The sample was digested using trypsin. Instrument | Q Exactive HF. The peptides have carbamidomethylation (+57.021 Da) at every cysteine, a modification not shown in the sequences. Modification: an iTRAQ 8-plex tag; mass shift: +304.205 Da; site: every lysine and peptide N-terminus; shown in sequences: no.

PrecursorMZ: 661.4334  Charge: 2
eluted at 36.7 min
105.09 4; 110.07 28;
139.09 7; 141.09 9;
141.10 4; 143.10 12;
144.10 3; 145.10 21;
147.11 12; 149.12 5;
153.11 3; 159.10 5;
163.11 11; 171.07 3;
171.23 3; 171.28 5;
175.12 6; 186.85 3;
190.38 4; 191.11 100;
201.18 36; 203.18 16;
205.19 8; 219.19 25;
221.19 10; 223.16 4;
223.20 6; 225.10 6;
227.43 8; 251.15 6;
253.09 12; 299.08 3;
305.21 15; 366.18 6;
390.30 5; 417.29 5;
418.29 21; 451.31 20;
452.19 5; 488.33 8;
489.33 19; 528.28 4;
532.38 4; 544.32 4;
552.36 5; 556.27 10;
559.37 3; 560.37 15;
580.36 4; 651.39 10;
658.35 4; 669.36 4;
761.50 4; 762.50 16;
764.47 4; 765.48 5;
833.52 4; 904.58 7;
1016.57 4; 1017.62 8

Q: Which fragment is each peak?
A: 451.31 = y1; 552.36 = y2; 762.50 = y4; 904.58 = y6; 418.29 = b1; 489.33 = b2; 560.37 = b3; 390.30 = a1; 532.38 = a3; 305.21 = tag ion

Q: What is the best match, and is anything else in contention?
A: IAAPLTK
Confidence in the match: 0.90
Alternatives: -